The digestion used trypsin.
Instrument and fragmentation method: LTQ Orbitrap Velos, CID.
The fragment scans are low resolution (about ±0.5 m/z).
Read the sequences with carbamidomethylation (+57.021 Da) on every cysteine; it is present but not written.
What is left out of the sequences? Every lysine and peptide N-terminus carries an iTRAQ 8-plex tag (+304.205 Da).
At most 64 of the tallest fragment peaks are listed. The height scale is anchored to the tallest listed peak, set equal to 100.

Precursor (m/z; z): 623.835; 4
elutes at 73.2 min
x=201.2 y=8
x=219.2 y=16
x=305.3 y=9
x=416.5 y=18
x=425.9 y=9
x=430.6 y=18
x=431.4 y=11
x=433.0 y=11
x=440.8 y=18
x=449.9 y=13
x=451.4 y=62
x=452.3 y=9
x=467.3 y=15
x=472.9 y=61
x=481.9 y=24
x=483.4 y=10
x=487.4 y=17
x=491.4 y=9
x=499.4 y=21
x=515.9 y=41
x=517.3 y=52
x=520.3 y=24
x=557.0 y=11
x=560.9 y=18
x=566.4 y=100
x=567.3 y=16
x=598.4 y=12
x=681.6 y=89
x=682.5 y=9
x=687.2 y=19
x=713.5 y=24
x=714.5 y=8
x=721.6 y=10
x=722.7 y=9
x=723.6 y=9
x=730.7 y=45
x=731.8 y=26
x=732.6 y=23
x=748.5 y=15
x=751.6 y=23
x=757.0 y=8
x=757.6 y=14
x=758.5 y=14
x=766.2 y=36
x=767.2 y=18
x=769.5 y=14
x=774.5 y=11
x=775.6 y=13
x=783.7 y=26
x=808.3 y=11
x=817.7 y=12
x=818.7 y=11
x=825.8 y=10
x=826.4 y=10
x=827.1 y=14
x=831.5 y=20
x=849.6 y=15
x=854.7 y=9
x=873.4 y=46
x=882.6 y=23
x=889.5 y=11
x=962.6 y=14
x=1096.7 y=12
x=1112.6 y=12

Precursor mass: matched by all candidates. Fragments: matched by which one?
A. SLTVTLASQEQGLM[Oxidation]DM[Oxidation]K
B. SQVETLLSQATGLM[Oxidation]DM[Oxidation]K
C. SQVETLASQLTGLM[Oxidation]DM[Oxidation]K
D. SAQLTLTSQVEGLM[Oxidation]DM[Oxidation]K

Result: C, SQVETLASQLTGLM[Oxidation]DM[Oxidation]K. Matched b and y ions stand at 7 for A, 13 for B, 15 for C and 6 for D.

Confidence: 99%
Fragment annotation:
| m/z | ion |
|---|---|
| 451.4 | y1 |
| 598.4 | y2 |
| 713.5 | y3 |
| 515.9 | y6++ |
| 566.4 | y7++ |
| 687.2 | y9++ |
| 730.7 | y10++ |
| 766.2 | y11++ |
| 873.4 | y13++ |
| 520.3 | b2 |
| 748.5 | b4 |
| 849.6 | b5 |
| 962.6 | b6 |
| 517.3 | b7++ |
| 560.9 | b8++ |
| 681.6 | b10++ |
| 831.5 | b5-H2O |
| 751.6 | b12-H2O++ |
| 452.3 | y1 isotope |
| 714.5 | y3 isotope |